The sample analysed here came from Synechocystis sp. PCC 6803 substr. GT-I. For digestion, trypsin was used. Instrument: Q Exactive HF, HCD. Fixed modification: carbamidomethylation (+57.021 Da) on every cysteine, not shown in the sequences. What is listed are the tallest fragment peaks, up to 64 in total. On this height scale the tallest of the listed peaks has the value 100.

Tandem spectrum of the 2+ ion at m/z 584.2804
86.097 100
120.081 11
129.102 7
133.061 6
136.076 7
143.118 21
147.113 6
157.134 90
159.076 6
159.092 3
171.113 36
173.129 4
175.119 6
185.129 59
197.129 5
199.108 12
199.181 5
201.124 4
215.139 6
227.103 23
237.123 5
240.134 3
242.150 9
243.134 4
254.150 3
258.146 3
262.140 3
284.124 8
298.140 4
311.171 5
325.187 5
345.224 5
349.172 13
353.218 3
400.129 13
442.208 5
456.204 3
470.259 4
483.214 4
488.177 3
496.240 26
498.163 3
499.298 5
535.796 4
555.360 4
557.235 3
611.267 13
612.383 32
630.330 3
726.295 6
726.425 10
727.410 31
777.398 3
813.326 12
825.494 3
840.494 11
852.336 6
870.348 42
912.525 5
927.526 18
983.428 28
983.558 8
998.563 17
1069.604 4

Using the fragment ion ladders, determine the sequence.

At charge 2+, a precursor m/z of 584.2804 gives a neutral mass of 1166.546 Da.

Take water plus a proton (19.018) as the start and read the y series from the C-terminus:
y1 147.113: +128.095 = K
y2 262.140: +115.027 = D
y3 349.172: +87.032 = S
y4 496.240: +147.068 = F
y5 611.267: +115.027 = maybe D
y6 726.295: +115.028 = D
y7 813.326: +87.031 = S
y8 870.348: +57.022 = G
y9 983.428: +113.080 = L/I
From the final y ion to the whole peptide (MH+): 184.13 = perhaps A + L/I (order unknown)

Sequence with mass gaps: [184.13]LGSD[115.027]FSDK. L is written for L/I.

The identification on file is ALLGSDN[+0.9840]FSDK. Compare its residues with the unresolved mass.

184.13 Da is AL, whose residues add up to 184.121.
115.027 Da is N[+0.9840], whose residues add up to 115.027.
Whole peptide: calculated 1166.546 Da, measured 1166.546.

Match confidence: 0.99
Marked peaks: 86.097 is L/I immonium, 120.081 is F immonium, 129.102 is y1-H2O, 143.118 is LG-CO internal, 147.113 is y1, 157.134 is a2, 171.113 is LG internal, 185.129 is b2, 240.134 is LGS-H2O internal, 258.146 is LGS internal, 262.140 is y2, 349.172 is y3, 483.214 is y9-H2O++, 496.240 is y4, 611.267 is y5, 726.295 is y6, 813.326 is y7, 852.336 is y8-H2O, 870.348 is y8, 983.428 is y9